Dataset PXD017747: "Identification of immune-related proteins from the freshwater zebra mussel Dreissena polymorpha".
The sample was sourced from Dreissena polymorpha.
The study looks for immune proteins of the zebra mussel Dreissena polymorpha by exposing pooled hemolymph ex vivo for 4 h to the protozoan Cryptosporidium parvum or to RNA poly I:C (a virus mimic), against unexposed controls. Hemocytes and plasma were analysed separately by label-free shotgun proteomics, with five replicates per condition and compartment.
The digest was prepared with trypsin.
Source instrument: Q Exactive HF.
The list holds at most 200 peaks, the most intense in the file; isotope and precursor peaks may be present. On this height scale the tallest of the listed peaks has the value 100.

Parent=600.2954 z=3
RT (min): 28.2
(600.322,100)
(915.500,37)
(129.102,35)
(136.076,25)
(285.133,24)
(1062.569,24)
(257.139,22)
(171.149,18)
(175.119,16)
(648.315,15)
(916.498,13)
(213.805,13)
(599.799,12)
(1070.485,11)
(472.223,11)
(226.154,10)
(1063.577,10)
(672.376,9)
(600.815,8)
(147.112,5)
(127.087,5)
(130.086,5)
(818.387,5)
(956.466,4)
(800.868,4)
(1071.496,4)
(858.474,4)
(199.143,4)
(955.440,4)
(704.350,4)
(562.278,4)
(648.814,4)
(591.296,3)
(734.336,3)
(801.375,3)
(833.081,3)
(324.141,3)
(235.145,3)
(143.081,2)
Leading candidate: VVSMSPKDHNAASNWR
Reliability: 99%
Not ruled out: nothing close
PTMs: none; Theoretical neutral mass: 1797.8581 Da; Matched intensity: 20%; Species: Dreissena polymorpha; Observed mass: 1797.864 Da
Marked peaks: 171.149 a2+; 175.119 y1+; 648.315 y11++; 1070.485 y9+; 818.387 y7+; 800.868 y14++; 1071.496 y9+ iso1; 199.143 b2+; 955.440 y8+; 704.350 y6+; 562.278 y4+; 648.814 y11++ iso1; 801.375 y14++ iso1